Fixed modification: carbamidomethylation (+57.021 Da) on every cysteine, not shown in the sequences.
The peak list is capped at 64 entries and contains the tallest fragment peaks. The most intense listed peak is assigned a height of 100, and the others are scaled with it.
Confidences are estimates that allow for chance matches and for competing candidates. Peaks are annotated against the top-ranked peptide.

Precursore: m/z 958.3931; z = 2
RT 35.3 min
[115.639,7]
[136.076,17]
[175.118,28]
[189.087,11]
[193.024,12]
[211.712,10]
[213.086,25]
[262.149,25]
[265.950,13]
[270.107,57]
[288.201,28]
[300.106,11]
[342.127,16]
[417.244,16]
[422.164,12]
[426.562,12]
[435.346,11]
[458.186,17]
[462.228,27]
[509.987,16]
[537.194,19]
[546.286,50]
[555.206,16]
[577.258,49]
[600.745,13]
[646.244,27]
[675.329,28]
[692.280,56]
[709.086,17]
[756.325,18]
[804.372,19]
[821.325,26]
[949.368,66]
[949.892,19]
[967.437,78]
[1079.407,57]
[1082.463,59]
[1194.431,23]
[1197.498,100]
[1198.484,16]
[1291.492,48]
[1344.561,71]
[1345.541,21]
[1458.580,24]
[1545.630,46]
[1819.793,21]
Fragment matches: 136.076 = Imm-Y; 175.118 = y1; 189.087 = internal TS; 270.107 = b3; 288.201 = y2; 417.244 = y3; 458.186 = b5; 546.286 = y4; 555.206 = b6-NH3; 675.329 = y5; 804.372 = y6; 949.892 = p-NH3^2; 967.437 = y7; 1082.463 = y8; 1197.498 = y9; 1344.561 = y10; 1458.580 = y11; 1545.630 = y12
Top candidate: PGDTSNFDDYEEEEIR (firm, 99%)
PTMs: none
Molecular formula: C80H114N20O35
Calculated monoisotopic mass: 1914.7755 Da
Error: -2.0 ppm
Bonds covered: 13 of 15
Taxon: Homo sapiens
Order not fixed by the main ion series: P1-D3

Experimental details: This sample is of Homo sapiens origin. Spectra were acquired by HCD fragmentation.